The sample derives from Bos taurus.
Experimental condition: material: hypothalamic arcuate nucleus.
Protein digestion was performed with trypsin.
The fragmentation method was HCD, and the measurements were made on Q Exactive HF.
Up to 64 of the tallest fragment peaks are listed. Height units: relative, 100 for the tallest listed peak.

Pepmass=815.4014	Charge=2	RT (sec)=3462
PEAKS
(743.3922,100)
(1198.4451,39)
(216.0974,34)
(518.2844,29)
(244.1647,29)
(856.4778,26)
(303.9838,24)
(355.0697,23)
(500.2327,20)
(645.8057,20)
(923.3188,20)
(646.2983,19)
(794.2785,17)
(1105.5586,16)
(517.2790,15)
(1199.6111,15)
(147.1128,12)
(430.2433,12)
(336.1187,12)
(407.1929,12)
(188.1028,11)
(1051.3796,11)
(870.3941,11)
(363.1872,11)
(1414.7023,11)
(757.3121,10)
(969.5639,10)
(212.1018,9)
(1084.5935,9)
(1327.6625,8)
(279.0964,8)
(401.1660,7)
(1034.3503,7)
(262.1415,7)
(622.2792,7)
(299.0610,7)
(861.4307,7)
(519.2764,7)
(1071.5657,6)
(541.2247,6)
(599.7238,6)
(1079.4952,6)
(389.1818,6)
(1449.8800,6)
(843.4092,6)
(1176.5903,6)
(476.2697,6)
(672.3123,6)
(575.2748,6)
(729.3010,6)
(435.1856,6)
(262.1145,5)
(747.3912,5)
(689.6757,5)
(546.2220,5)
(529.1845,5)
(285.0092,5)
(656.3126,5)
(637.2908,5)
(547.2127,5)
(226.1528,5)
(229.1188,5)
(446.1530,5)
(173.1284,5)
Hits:
1) NTSQDDLLPTSDVPK, confident
Modified residues: none | Intensity explained: 41% | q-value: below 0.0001 | Source protein: RNA polymerase II-associated protein 3 (RPAP3, A0AAA9SL80) | Observed mass: 1628.788 Da
Peak annotations: 743.3922 y7; 216.0974 b2; 244.1647 y2; 856.4778 y8; 500.2327 int PTSDV; 1199.6111 y11; 147.1128 y1; 188.1028 a2; 870.3941 b8-NH3; 1414.7023 y13; 969.5639 y9; 1084.5935 y10; 1327.6625 y12; 401.1660 int PTSD; 546.2220 b5; 529.1845 b5-NH3; 226.1528 y2-H2O; 446.1530 int SQDD